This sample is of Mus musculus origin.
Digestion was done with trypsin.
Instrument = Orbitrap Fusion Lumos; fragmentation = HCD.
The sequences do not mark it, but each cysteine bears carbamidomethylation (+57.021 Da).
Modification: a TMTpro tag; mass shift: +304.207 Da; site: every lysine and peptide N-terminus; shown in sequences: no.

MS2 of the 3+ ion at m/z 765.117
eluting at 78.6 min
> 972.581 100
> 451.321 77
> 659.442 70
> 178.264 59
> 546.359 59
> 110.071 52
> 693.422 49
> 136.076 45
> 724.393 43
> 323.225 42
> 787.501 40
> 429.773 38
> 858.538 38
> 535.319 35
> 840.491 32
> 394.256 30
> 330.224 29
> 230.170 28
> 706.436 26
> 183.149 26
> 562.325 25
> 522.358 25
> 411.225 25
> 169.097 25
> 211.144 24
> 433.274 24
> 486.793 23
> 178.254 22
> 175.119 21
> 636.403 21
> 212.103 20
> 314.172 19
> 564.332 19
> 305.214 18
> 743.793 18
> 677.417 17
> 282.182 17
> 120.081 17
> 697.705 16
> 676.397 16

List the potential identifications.
QIIQANPALEAFGNAK
Probability: 90%

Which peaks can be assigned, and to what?
y1 (451.321), y2 (522.358), y3 (636.403), y4 (693.422), y5 (840.491), b1 (433.274), b2 (546.359), b3 (659.442), b4 (787.501), b5 (858.538), b6 (972.581), y4-NH3 (676.397), internal PA (169.097), internal NP (212.103), internal PAL (282.182), internal ALE (314.172), internal PALE (411.225), imm. F (120.081), cleaved tag (305.214)